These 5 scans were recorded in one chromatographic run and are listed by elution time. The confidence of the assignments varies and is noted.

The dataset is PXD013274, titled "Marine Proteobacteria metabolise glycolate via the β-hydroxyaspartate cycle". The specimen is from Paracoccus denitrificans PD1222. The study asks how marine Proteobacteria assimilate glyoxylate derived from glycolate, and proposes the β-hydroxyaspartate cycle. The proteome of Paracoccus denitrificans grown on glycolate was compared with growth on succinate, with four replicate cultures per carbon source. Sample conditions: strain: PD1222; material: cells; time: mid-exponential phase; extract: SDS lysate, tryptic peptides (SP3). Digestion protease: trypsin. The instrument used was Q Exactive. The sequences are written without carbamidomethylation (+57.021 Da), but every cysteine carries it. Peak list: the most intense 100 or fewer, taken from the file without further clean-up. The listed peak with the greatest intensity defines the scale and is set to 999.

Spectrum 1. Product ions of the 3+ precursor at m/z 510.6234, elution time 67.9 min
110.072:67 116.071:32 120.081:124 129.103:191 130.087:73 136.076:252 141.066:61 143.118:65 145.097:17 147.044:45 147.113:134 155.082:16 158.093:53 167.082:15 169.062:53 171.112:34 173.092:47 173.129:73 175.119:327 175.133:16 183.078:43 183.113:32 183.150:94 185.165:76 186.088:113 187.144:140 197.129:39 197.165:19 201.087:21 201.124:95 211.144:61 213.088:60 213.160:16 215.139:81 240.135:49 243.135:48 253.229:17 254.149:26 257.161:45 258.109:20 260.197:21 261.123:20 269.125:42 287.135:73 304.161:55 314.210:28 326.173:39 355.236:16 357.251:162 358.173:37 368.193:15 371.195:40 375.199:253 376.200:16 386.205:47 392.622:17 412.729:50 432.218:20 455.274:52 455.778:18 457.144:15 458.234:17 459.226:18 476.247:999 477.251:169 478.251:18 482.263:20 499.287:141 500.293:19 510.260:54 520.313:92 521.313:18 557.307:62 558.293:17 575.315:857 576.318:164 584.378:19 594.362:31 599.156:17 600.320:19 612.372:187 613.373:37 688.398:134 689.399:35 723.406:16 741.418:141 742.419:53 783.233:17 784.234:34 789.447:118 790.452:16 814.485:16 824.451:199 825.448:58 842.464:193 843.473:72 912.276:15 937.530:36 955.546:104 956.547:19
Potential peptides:
* KQELLETLVTAER - 99%
Elemental formula: C66H116N18O23 | Mass error: +1.5 ppm | Bond coverage: 11 of 12
Ion assignments: 175.12: y_1, 304.16: y_2, 375.20: y_3, 476.25: y_4, 575.32: y_5, 688.40: y_6, 789.45: y_7, 257.16: b_2, 386.21: b_3, 499.29: b_4, 612.37: b_5, 741.42: b_6, 842.46: b_7, 955.55: b_8, 158.09: y_1-NH3, 287.14: y_2-NH3, 358.17: y_3-NH3, 458.23: y_4-H2O, 557.31: y_5-H2O, 558.29: y_5-NH3, 240.14: b_2-NH3, 120.08: b_2-H2O++, 368.19: b_3-H2O, 482.26: b_4-NH3, 594.36: b_5-H2O, 723.41: b_6-H2O, 824.45: b_7-H2O, 412.73: b_7-H2O++, 937.53: b_8-H2O, 584.38: a_5, 145.10: internal TA-CO, 155.08: internal TA-H2O, 173.09: internal TA, 173.13: internal VT-CO, 183.08: internal AE-H2O, 183.11: internal VT-H2O, 185.17: internal LV-CO, 187.14: internal TL-CO, 197.13: internal TL-H2O, 201.09: internal AE, 201.12: internal VT, 213.16: internal LV, 215.14: internal TL, 243.14: internal EL, 258.11: internal QE, 314.21: internal TLV, 371.20: internal QEL, 376.20: y_3 isotope, 477.25: y_4 isotope, 478.25: y_4 2nd isotope, 500.29: b_4 isotope, 576.32: y_5 isotope, 613.37: b_5 isotope, 689.40: y_6 isotope, 742.42: b_6 isotope, 790.45: y_7 isotope, 825.45: b_7-H2O isotope, 843.47: b_7 isotope, 956.55: b_8 isotope

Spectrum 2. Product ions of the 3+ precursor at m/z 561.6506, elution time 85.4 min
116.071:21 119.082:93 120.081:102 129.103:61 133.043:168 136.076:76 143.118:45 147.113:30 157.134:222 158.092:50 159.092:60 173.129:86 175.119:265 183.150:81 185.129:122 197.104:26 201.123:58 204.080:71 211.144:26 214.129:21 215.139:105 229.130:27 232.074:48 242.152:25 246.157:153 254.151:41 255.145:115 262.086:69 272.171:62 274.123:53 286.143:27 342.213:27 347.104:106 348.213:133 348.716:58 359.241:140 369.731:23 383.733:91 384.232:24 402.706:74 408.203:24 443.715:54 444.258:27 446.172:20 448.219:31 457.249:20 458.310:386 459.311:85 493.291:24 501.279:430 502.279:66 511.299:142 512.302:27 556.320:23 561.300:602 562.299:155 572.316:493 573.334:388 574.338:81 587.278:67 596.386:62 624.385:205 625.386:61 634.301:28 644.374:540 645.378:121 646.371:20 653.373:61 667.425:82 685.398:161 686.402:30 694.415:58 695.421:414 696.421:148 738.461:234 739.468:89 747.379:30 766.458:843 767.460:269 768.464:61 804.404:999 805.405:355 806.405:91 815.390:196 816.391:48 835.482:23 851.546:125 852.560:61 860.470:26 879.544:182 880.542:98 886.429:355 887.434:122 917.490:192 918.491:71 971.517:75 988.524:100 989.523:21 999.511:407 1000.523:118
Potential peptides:
* GRPISIAAICADVLAR - 99%
Elemental formula: C72H127N23O21S | Mass error: +0.1 ppm | Bond coverage: 12 of 15
Ion assignments: 175.12: y_1, 246.16: y_2, 359.24: y_3, 458.31: y_4, 573.33: y_5, 644.37: y_6, 804.40: y_7, 402.71: y_7++, 917.49: y_8, 988.52: y_9, 214.13: b_2, 511.30: b_5, 624.39: b_6, 695.42: b_7, 348.21: b_7++, 766.46: b_8, 383.73: b_8++, 879.54: b_9, 158.09: y_1-NH3, 229.13: y_2-NH3, 342.21: y_3-NH3, 197.10: b_2-NH3, 493.29: b_5-H2O, 596.39: a_6, 667.43: a_7, 738.46: a_8, 851.55: a_9, 157.13: internal IA-CO, 173.13: internal IS-CO, 183.15: internal PI-CO, 185.13: internal IA, 201.12: internal IS, 204.08: internal CA-CO, 211.14: internal PI, 232.07: internal CA, 274.12: internal IC, 286.14: internal ADV, 347.10: internal CAD, 446.17: internal CADV, 133.04: immonium C(cam), 348.72: b_7++ isotope, 384.23: b_8++ isotope, 459.31: y_4 isotope, 512.30: b_5 isotope, 574.34: y_5 isotope, 625.39: b_6 isotope, 645.38: y_6 isotope, 696.42: b_7 isotope, 739.47: a_8 isotope, 767.46: b_8 isotope, 768.46: b_8 2nd isotope, 805.41: y_7 isotope, 806.41: y_7 2nd isotope, 880.54: b_9 isotope, 918.49: y_8 isotope, 989.52: y_9 isotope
Probably co-isolated: DRVTDIDALIAGATPR (3+), giving 272.17: y_2, 444.26: y_4, 501.28: y_5, 572.32: y_6, 587.28: b_5, 685.40: y_7, 815.39: b_7, 886.43: b_8, 999.51: b_9

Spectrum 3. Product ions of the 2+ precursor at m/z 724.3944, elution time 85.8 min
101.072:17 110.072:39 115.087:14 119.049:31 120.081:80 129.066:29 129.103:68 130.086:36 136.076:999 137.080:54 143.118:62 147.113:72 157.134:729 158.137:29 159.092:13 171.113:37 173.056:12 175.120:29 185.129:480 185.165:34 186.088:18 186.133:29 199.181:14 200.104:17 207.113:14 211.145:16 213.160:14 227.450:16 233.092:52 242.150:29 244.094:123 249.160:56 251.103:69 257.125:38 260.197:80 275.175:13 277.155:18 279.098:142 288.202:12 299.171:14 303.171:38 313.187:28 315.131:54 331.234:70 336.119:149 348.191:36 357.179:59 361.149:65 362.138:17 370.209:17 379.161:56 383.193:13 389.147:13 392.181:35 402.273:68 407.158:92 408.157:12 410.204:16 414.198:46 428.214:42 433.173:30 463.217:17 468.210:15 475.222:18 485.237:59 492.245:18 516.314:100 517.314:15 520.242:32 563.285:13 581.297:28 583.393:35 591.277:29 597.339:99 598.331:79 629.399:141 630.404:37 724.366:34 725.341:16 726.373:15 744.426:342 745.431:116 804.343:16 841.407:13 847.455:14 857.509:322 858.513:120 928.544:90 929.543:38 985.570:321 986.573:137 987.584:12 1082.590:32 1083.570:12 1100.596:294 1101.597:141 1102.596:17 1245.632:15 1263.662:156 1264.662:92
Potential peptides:
* ALYDGAIDLNAALK - 99%
Elemental formula: C65H106N16O21 | Mass error: +1.7 ppm | Bond coverage: 12 of 13
Ion assignments: 147.11: y_1, 260.20: y_2, 331.23: y_3, 402.27: y_4, 516.31: y_5, 629.40: y_6, 744.43: y_7, 857.51: y_8, 928.54: y_9, 985.57: y_10, 1100.60: y_11, 1263.66: y_12, 185.13: b_2, 348.19: b_3, 463.22: b_4, 520.24: b_5, 591.28: b_6, 129.10: y_1-H2O, 130.09: y_1-NH3, 1082.59: y_11-H2O, 1083.57: y_11-NH3, 157.13: a_2, 492.25: a_5, 563.29: a_6, 101.07: internal GA-CO, 129.07: internal GA, 173.06: internal DG, 186.09: internal NA, 242.15: internal GAI, 244.09: internal DGA, 249.16: internal LY-CO, 251.10: internal YD-CO, 257.13: internal NAA, 277.16: internal LY, 279.10: internal YD, 299.17: internal LNA, 336.12: internal YDG, 357.18: internal DGAI, 370.21: internal LNAA, 392.18: internal LYD, 407.16: internal YDGA, 414.20: internal DLNA, 136.08: immonium Y, 137.08: immonium Y isotope, 158.14: a_2 isotope, 186.13: b_2 isotope, 517.31: y_5 isotope, 630.40: y_6 isotope, 745.43: y_7 isotope, 858.51: y_8 isotope, 929.54: y_9 isotope, 986.57: y_10 isotope, 987.58: y_10 2nd isotope, 1101.60: y_11 isotope, 1102.60: y_11 2nd isotope, 1264.66: y_12 isotope

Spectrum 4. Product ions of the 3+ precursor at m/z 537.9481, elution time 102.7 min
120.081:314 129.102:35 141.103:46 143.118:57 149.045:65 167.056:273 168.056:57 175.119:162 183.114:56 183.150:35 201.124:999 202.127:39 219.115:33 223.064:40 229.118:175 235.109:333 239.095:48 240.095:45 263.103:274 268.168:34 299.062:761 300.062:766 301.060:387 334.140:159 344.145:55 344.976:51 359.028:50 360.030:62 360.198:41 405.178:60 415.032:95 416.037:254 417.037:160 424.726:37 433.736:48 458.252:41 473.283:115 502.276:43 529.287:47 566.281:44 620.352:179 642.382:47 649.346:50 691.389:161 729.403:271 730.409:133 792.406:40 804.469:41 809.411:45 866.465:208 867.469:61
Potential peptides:
* DLDFAALHSIAPWR - 99%
Elemental formula: C75H110N20O20 | Mass error: +1.2 ppm | Bond coverage: 8 of 13
Ion assignments: 175.12: y_1, 458.25: y_3, 529.29: y_4, 642.38: y_5, 729.40: y_6, 866.47: y_7, 433.74: y_7++, 229.12: b_2, 344.15: b_3, 424.73: y_7-H2O++, 201.12: a_2, 334.14: internal DFA, 405.18: internal DFAA, 120.08: immonium F, 202.13: a_2 isotope, 730.41: y_6 isotope, 867.47: y_7 isotope

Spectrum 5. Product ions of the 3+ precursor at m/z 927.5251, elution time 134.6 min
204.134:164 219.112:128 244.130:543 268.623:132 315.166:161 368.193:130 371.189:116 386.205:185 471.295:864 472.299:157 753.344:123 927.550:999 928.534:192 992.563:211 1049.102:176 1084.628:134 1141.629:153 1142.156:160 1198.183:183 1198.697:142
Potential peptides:
* TAAAALDALSAVVSRTVAEGGALTLPGIGK - 60%
Ion assignments: 204.13: y_2, 471.30: y_5, 1141.63: y_24++, 1198.18: y_25++, 244.13: b_3, 315.17: b_4, 386.21: b_5, 368.19: b_5-H2O, 472.30: y_5 isotope